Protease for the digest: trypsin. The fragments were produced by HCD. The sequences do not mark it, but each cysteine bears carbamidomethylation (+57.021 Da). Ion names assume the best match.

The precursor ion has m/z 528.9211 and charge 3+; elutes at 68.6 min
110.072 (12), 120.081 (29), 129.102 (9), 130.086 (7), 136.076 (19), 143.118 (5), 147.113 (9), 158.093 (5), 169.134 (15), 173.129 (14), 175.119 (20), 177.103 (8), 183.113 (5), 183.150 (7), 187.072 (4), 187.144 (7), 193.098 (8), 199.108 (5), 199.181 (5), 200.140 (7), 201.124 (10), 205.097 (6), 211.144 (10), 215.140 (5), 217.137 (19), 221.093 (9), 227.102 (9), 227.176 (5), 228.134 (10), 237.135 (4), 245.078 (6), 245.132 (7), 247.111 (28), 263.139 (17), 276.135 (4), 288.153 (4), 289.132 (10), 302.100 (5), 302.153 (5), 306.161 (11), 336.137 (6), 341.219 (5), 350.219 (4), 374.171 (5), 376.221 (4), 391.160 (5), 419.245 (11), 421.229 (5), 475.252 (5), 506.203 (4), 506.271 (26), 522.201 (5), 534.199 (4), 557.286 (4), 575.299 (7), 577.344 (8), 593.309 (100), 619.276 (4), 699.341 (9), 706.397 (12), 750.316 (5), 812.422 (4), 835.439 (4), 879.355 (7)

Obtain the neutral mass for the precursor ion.
1583.741 Da; that is (m/z − 1.00728) times 3.

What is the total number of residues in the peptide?
14 residues.

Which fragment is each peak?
{"y1": 175.119, "y2": 306.161, "y3": 419.245, "y4": 506.271, "y5": 593.309, "y6": 706.397, "y7": 835.439, "b2": 245.132, "b3": 302.153, "b7": 750.316, "b8": 879.355, "y1-NH3": 158.093, "y2-NH3": 289.132, "y5-H2O": 575.299, "y5-H2O++": 288.153, "a2": 217.137, "int. IS-CO": 173.129, "int. GF-CO": 177.103, "int. IS-H2O": 183.113, "int. AD": 187.072, "int. IS": 201.124, "int. GF": 205.097, "int. DE": 245.078, "int. GFA": 276.135, "int. ADD": 302.100, "int. MGF": 336.137, "int. GFAD": 391.160, "imm(F)": 120.081}

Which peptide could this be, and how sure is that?
  IMGFADDEISSIMR (confident, 99%)